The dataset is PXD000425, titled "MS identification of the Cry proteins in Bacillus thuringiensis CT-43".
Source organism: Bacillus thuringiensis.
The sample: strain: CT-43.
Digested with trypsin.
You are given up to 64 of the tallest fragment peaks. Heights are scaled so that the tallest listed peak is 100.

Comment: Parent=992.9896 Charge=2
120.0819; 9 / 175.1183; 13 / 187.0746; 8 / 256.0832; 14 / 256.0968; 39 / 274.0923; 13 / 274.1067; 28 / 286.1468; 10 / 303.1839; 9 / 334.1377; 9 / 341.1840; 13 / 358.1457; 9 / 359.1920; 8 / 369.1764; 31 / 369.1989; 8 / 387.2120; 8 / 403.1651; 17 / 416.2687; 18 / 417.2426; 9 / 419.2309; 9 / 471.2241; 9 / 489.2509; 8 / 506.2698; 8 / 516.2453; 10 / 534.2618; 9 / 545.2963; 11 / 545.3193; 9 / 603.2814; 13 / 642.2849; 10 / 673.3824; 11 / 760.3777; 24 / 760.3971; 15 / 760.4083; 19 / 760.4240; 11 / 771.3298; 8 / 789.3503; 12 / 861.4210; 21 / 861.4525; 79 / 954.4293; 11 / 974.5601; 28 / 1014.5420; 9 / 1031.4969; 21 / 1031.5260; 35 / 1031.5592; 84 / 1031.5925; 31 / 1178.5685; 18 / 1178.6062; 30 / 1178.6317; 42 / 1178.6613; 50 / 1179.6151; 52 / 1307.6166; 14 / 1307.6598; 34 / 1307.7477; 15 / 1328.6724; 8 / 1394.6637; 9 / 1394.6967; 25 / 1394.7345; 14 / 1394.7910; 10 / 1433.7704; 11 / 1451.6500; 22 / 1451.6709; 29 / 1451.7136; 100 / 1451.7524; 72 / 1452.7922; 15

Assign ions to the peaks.
175.1183 y1 +R
303.1839 y2 +Q
416.2687 y3 +I
545.2963 y4 +E
760.3971 y6 +SQ
861.4525 y7 +T
1031.5592 y9 +GL
1178.6062 y10 +F
1307.6598 y11 +E
1394.6967 y12 +S
1451.7136 y13 +G
187.0746 b2 +DA
274.1067 b3 +S
534.2618 b5 +LF
954.4293 b9
286.1468 y2-NH3
1014.5420 y9-NH3
256.0968 b3-H2O
369.1764 b4-H2O
516.2453 b5-H2O
789.3503 b8-H2O
359.1920 internal-GLTS
419.2309 internal-ASLF
120.0819 imm F

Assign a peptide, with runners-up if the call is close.
DASLFGSEFGLTSQEIQR
Probability correct: 99%
Other candidates: none